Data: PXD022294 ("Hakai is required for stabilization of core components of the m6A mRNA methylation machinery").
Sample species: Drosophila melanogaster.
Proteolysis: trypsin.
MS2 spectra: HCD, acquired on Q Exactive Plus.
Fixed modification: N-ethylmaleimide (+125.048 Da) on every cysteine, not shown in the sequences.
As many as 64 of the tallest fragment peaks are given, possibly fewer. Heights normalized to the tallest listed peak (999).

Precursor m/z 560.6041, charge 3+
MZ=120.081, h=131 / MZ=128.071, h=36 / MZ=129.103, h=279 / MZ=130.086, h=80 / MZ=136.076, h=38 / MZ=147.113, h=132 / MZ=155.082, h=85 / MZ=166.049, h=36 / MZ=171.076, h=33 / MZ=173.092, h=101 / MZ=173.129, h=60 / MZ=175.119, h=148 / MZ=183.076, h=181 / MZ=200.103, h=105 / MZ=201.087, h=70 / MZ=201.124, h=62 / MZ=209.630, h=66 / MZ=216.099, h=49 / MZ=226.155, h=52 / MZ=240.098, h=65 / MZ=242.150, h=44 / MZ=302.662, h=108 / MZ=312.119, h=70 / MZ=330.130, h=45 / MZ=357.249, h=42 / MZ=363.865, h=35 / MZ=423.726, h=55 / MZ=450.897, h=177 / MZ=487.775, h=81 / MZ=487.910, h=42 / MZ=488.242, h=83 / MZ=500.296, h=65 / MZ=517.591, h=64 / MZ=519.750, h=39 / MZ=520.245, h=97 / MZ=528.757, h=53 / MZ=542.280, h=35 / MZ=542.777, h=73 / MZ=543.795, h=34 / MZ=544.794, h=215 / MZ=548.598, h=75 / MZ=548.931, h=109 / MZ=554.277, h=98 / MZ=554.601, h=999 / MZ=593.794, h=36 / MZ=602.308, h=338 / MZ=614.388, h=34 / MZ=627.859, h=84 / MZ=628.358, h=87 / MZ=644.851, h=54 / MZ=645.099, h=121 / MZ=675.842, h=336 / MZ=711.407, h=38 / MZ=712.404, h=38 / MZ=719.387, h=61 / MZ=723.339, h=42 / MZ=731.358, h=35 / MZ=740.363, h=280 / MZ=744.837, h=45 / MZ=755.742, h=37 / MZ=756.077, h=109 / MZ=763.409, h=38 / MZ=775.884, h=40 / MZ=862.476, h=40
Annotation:
554.601 → p-H2O^3+
602.308 → y10^2+
675.842 → y11^2+
740.363 → y12^2+
544.794 → y9^2+
183.076 → b2-H2O
450.897 → y11^3+
175.119 → y1
120.081 → imm. F
302.662 → y5^2+
173.092 → a2
487.775 → y8^2+
312.119 → b3-H2O
201.087 → b2
209.630 → y3^2+
517.591 → y13^3+
423.726 → y7^2+
330.130 → b3
744.837 → b13-NH3^2+
775.884 → y13^2+
593.794 → y10-NH3^2+
731.358 → y12-H2O^2+
Peptide call: EAEFDNKIEADRSR, probability 99%
Mods: none | Theoretical neutral mass: 1678.7911 Da | Bonds covered: 10 of 13 | Observed mass: 1678.790 Da